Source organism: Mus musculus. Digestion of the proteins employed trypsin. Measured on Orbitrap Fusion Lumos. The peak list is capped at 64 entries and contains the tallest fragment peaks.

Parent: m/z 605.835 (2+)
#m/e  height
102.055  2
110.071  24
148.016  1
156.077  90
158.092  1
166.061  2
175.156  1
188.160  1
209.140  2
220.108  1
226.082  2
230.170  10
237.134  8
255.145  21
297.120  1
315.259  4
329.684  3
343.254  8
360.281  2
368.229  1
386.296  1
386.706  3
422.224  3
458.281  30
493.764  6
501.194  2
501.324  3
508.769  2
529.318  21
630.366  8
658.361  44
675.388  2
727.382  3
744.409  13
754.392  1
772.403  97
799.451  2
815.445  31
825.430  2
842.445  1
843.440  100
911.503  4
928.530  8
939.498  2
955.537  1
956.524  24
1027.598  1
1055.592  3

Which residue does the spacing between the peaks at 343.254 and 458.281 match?
The gap amounts to 115.027; the matching residue is aspartate (D) at residue mass 115.027.

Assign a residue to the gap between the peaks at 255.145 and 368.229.
The match is leucine or isoleucine (L/I): gap 113.084, residue mass 113.084.

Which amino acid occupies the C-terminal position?
H, histidine.

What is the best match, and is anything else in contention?
[TMT6plex]-LDAENAIVH
Posterior probability: 99%

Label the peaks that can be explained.
b6 at 843.440; b5 at 772.403; y1 at 156.077; b4 at 658.361; a6 at 815.445; b2 at 458.281; imm(H) at 110.071; b7 at 956.524; b3 at 529.318; y2 at 255.145; a5 at 744.409; intact tag at 230.170; a7 at 928.530; a4 at 630.366; b1 at 343.254; y2-H2O at 237.134; a1 at 315.259; b8 at 1055.592; a3 at 501.324; b6-H2O at 825.430; imm(E) at 102.055; b7-NH3 at 939.498; a8 at 1027.598; y3 at 368.229; b5-H2O at 754.392

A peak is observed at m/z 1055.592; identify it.
Assignment for m/z 1055.592: b8, i.e. the first 8 residues (LDAENAIV), charge 1+.

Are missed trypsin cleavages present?
No site was missed.

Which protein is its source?
Nucleolysin TIAR (Tial1, P70318), residues 166 to 174.

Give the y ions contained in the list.
y1, y2 and y3.